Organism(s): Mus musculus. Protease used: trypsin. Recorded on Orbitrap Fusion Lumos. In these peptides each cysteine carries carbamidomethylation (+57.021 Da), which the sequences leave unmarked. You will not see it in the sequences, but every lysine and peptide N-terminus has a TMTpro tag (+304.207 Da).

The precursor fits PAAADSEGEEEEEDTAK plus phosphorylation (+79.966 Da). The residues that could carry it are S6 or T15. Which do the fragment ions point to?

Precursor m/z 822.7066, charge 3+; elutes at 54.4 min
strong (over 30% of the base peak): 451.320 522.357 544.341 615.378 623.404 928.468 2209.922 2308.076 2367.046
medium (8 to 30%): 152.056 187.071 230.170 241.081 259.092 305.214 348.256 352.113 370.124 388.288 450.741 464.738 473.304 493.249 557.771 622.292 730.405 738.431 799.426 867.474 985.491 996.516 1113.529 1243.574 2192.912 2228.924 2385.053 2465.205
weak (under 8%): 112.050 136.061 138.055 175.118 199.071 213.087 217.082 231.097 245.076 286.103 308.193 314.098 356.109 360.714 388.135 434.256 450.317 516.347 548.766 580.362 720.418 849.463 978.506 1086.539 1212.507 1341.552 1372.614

The ions y3 at 623.404, y4 at 738.431 and y5 at 867.474 fit S6 and not T15. The position is S6, as in PAAADS[Phospho]EGEEEEEDTAK.

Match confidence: secure, 99%
Fragment annotation:
y1	451.32
y2	522.36
y3	623.40
y4	738.43
y5	867.47
y6	996.52
b2	473.30
b3	544.34
b4	615.38
b5	730.41
b9	1212.51
b10	1341.55
y4-H2O	720.42
y4-H2O²⁺	360.71
y5-H2O	849.46
y6-H2O	978.51
b6-H3PO4	799.43
b7-H3PO4	928.47
b8-H3PO4	985.49
b10-H3PO4	1243.57
b11-H3PO4	1372.61
a3	516.35
int AD	187.07
int DT-H2O	199.07
int DT	217.08
int EE-CO	231.10
int EE-H2O	241.08
int ED	245.08
int EE	259.09
int EEE-H2O	370.12
int EEE	388.14
whole tag	305.21